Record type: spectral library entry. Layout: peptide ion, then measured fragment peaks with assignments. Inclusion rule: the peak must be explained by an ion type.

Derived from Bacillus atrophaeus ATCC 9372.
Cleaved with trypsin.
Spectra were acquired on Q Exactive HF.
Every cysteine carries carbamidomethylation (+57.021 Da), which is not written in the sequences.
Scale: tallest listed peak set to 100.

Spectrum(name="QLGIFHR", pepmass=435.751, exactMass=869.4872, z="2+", mz=[84.045,86.097,101.072,110.072,120.081,175.119,214.155,224.139,312.177,426.744,459.246,572.333,629.350], i=[13,100,10,25,17,62,26,12,20,51,52,9,53], ion=["imm. Q-NH3","imm. L/I","a1","imm. H","imm. F","y1","a2","b2-H2O","y2","parent-H2O^2+","y3","y4","y5"])
Confidence in the match: 0.99

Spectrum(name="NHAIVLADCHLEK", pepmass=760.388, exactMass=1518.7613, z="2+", mz=[110.071,147.112,209.102,224.113,235.082,252.108,258.144,276.155,298.096,305.134,306.119,323.145,389.238,408.235,419.203,436.229,507.305,518.271,526.298,535.298,540.224,566.269,648.377,669.304,686.327,703.361,719.410,751.874,752.373,801.362,834.449,872.391,985.473,1084.543,1197.631,1250.643,1268.667], i=[16,4,6,7,46,100,3,4,4,9,24,86,7,4,11,34,3,7,7,20,3,6,6,4,21,5,3,4,5,10,3,24,30,45,38,3,44], ion=["imm. H","y1","int HA","a2","b2-NH3","b2","y2-H2O","y2","int CH","b3-H2O","b3-NH3","b3","y3","a4","b4-NH3","b4","a5","b5-NH3","y4","b5","int CHLE","b10^2+","b6","y5-NH3","y5","y12^2+","b7","parent-NH3^2+","parent-NH3^2+ isotope","y6","b8","y7","y8","y9","y10","y11-H2O","y11"])
Confidence in the match: 0.99